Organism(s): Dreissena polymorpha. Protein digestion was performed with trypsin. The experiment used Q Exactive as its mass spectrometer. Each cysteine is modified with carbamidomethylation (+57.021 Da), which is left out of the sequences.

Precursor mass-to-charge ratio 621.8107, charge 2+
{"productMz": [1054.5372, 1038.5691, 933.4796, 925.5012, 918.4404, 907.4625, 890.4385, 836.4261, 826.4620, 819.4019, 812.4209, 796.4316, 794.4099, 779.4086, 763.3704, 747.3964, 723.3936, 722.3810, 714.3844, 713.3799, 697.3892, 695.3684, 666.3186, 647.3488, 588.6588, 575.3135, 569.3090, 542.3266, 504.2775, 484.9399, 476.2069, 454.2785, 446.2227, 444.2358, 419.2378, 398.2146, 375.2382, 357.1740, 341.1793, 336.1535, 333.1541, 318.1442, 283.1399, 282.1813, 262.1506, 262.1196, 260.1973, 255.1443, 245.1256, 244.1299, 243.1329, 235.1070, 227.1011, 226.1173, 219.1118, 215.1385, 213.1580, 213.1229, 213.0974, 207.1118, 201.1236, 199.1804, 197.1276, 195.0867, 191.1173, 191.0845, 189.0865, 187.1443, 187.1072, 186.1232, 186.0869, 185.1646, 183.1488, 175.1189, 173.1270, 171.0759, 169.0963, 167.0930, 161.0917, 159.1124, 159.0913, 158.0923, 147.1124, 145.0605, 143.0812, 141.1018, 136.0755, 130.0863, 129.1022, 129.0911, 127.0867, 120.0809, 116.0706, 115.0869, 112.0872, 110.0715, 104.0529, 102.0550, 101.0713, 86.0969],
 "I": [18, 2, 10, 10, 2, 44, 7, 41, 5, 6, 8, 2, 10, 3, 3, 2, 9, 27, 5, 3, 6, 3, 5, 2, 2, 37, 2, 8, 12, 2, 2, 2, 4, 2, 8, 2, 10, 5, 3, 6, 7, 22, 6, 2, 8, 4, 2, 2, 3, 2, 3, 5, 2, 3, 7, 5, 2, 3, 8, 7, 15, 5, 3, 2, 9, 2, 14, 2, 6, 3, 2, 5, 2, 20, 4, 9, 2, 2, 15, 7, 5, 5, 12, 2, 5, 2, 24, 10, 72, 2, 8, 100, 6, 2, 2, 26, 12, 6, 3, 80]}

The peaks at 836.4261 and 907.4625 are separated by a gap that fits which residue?
The match is alanine (A): gap 71.0364, residue mass 71.0371.

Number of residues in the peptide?
Residue count: 11.

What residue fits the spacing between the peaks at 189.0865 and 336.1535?
The interval measures 147.0670 and matches phenylalanine (F), residue mass 147.0684.

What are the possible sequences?
TSFANFAEISR
Posterior probability: 99%

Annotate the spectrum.
imm. L/I at 86.10 | imm. E at 102.06 | imm. R-NH3 at 112.09 | imm. F at 120.08 | y(1)-NH3 at 158.09 | a(2) at 161.09 | b(2)-H2O at 171.08 | internal IS-CO at 173.13 | y(1) at 175.12 | internal AN at 186.09 | b(2) at 189.09 | internal FA-CO at 191.12 | internal IS at 201.12 | internal SF-CO at 207.11 | internal EI-CO at 215.14 | internal FA at 219.11 | internal SF at 235.11 | internal EI at 243.13 | y(2)-NH3 at 245.13 | internal NF at 262.12 | y(2) at 262.15 | b(3)-H2O at 318.14 | internal FAN at 333.15 | b(3) at 336.15 | y(3) at 375.24 | y(4) at 504.28 | y(5) at 575.31 | y(6) at 722.38 | y(7)-NH3 at 819.40 | y(7) at 836.43 | y(8)-NH3 at 890.44 | y(8) at 907.46 | y(9) at 1054.54